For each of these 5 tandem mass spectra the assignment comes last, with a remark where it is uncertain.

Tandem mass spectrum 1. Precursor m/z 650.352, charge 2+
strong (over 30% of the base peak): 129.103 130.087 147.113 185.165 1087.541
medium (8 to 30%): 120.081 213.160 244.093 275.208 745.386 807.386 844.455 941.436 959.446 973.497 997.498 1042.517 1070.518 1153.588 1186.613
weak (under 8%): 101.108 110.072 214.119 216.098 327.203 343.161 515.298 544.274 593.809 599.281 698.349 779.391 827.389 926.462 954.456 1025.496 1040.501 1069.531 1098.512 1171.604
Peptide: LVNEVTEFAKK plus a sodium ion in place of a proton (+21.982 Da), site not determined
Estimated confidence: probable
Taxon: Equus caballus
Fragment assignments: 147.11 [y1+] | 275.21 [y2+] | 745.39 [y6+] | 844.46 [y7+] | 973.50 [y8+] | 1087.54 [y9+] | 544.27 [y9++] | 1186.61 [y10+] | 593.81 [y10++] | 213.16 [b2+] | 327.20 [b3+] | 807.39 [b7+] | 954.46 [b8+] | 1025.50 [b9+] | 1153.59 [b10+] | 129.10 [y1-H2O+] | 130.09 [y1-NH3+] | 1069.53 [y9-H2O+] | 1070.52 [y9-NH3+] | 185.17 [a2+] | 779.39 [a7+] | 926.46 [a8+] | 997.50 [a9+] | 214.12 [VN internal] | 216.10 [NE-CO internal] | 244.09 [NE internal] | 343.16 [VNE internal] | 101.11 [immonium K] | 120.08 [immonium F]

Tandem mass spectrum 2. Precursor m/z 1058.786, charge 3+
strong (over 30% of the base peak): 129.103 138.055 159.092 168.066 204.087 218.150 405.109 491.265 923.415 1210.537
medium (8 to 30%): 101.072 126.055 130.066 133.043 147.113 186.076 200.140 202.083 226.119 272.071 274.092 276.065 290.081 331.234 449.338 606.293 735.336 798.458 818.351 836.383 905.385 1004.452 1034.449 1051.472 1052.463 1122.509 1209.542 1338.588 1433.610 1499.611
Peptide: VKC[+57.0215]DEWSVNSGGNIEC[+57.0215]ESAQSTEDC[+57.0215]IAK at M+1
Estimated confidence: possible
Not ruled out: VKC[+57.0215]DEWSVNSGGN[+0.9840]IEC[+57.0215]ESAQSTEDC[+57.0215]IAK - unlikely; VKC[+57.0215]DEWSVN[+0.9840]SGGNIEC[+57.0215]ESAQSTEDC[+57.0215]IAK - unlikely
Fragment assignments for the first candidate: 147.11 [y1+] | 218.15 [y2+] | 331.23 [y3+] | 491.27 [y4+] | 606.29 [y5+] | 735.34 [y6+] | 836.38 [y7+] | 923.42 [y8+] | 1051.47 [y9+] | 1122.51 [y10+] | 1209.54 [y11+] | 1338.59 [y12+] | 818.35 [b6+] | 905.39 [b7+] | 1004.45 [b8+] | 1433.61 [b13+] | 129.10 [y1-H2O+] | 200.14 [y2-H2O+] | 1034.45 [y9-NH3+] | 202.08 [NS internal] | 272.07 [EC[+57.0215]-H2O internal] | 276.07 [C[+57.0215]D internal] | 290.08 [EC[+57.0215] internal] | 405.11 [C[+57.0215]DE internal] | 101.07 [immonium Q] | 133.04 [immonium C(cam)] | 159.09 [immonium W] | 1210.54 [y11+ iso1]

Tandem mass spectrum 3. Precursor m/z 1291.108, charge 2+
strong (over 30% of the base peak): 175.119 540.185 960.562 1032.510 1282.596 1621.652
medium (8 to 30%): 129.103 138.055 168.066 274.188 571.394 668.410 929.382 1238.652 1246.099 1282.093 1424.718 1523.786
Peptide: KNC[+57.0215]DLFEEVGEYDFQNALIVR and a sodium ion in place of a proton (+21.982 Da), position not fixed by the fragments
Estimated confidence: possible
Fragment assignments: 175.12 [y1+] | 274.19 [y2+] | 571.39 [y5+] | 960.56 [y8+] | 1238.65 [y10+] | 1424.72 [y12+] | 1523.79 [y13+] | 540.19 [b4+] | 929.38 [b7+] | 1621.65 [b13+] | 668.41 [y6-NH3+] | 1282.09 [p-H2O++] | 1282.60 [p-NH3++]

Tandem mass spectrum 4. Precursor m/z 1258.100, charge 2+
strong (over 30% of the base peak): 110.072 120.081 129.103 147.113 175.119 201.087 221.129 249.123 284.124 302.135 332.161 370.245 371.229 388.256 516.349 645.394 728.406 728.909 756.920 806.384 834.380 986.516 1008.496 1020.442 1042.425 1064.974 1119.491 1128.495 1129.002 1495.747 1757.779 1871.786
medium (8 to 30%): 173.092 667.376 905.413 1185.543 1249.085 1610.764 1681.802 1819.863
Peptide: AETFTFHADIC[+57.0215]TLPEDEKQIK with a sodium ion in place of a proton (+21.982 Da) (unlocalised)
Estimated confidence: probable
Taxon: Equus caballus
Fragment assignments: 147.11 [y1+] | 388.26 [y3+] | 516.35 [y4+] | 645.39 [y5+] | 1008.50 [y8+] | 1495.75 [y12+] | 1610.76 [y13+] | 1681.80 [y14+] | 201.09 [b2+] | 302.14 [b3+] | 834.38 [b7+] | 905.41 [b8+] | 1020.44 [b9+] | 1128.50 [b19++] | 129.10 [y1-H2O+] | 370.25 [y3-H2O+] | 371.23 [y3-NH3+] | 284.12 [b3-H2O+] | 1119.49 [b19-H2O++] | 173.09 [a2+] | 806.38 [a7+] | 1249.09 [p-H2O++] | 221.13 [TF-CO internal] | 249.12 [TF internal] | 110.07 [immonium H] | 120.08 [immonium F] | 1129.00 [b19++ iso1]

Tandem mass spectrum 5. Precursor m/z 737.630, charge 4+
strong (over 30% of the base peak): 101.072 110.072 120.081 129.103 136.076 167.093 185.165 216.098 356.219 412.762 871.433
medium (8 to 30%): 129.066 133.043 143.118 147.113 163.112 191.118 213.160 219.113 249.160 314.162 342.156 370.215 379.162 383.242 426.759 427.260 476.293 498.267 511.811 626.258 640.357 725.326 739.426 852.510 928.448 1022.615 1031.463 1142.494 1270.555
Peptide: H[+57.0215]FKGLVLVAFSQYLQQC[+57.0215]PFEDHVK
Estimated confidence: possible
Not ruled out: [+57.0215]-HFKGLVLVAFSQYLQQC[+57.0215]PFEDHVK - unlikely
The fragments leave the site open.
Fragment assignments for the first candidate: 147.11 [y1+] | 383.24 [y3+] | 498.27 [y4+] | 314.16 [y5++] | 871.43 [y7+] | 1031.46 [y8+] | 342.16 [b2+] | 640.36 [b5+] | 739.43 [b6+] | 370.22 [b6++] | 852.51 [b7+] | 426.76 [b7++] | 476.29 [b8++] | 1022.62 [b9+] | 511.81 [b9++] | 129.10 [y1-H2O+] | 1142.49 [y9-NH3+] | 1270.56 [y10-NH3+] | 167.09 [a1+] | 185.17 [LV-CO internal] | 191.12 [AF-CO internal] | 213.16 [LV internal] | 216.10 [SQ internal] | 219.11 [AF internal] | 379.16 [SQY internal] | 626.26 [PFEDH internal] | 725.33 [PFEDHV internal] | 101.07 [immonium Q] | 110.07 [immonium H] | 120.08 [immonium F] | 133.04 [immonium C(cam)] | 136.08 [immonium Y] | 427.26 [b7++ iso1]

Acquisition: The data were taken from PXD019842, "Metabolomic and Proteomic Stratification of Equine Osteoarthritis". The biological material was derived from Equus caballus. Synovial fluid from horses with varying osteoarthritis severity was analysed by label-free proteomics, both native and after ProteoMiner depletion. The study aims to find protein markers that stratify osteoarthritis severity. enzyme=trypsin. These spectra were measured on Q Exactive.